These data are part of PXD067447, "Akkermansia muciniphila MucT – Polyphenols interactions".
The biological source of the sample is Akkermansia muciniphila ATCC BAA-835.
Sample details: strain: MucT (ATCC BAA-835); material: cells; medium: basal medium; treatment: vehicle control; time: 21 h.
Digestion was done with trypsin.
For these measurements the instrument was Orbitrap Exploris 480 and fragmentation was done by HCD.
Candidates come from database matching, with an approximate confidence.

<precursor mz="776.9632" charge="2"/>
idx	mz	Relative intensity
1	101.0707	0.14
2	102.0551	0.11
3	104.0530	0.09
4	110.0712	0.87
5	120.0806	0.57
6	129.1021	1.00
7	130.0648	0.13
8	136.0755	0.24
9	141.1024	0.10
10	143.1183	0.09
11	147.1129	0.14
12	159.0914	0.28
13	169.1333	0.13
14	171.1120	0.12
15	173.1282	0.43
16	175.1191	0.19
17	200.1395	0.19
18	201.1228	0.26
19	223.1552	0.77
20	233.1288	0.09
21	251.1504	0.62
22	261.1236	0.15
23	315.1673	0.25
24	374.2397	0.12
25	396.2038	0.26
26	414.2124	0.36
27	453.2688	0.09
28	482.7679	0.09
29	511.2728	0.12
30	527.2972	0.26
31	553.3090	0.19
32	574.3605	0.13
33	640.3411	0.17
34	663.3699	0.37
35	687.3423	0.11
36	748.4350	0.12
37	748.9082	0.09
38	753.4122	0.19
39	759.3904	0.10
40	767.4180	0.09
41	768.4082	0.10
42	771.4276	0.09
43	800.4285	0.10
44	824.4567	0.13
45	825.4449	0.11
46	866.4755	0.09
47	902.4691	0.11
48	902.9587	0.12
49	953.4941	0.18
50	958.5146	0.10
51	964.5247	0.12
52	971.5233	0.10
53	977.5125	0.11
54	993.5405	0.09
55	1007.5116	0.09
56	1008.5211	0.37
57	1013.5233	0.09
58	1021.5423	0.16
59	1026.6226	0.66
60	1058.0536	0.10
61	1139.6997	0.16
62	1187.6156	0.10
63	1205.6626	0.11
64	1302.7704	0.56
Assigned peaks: {"102.06": "E immonium", "110.07": "H immonium", "129.10": "y1-H2O", "136.08": "Y immonium", "147.11": "y1", "223.16": "a2", "251.15": "b2", "315.17": "SIN internal", "374.24": "y3", "396.20": "b3-H2O", "414.21": "b3", "453.27": "LPEL internal", "527.30": "b4", "574.36": "y5", "866.48": "b7", "1026.62": "y9", "1139.70": "y10", "1302.77": "y11"}
Assignment: HIYLPELLSINIK (confidence 0.99)
Mods: none | Formula: C74H121N17O19 | Share of listed intensity explained: 49% | Bond coverage: 7 of 12 | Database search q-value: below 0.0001 | Protein: Rad50/SbcC-type AAA domain-containing protein (Amuc_0328, B2UMW2) | Residues: 4-16 | Neutral mass: 1551.912 Da | Order taken from the database: H1-I2, P5-L7, S9-I10, N11-I12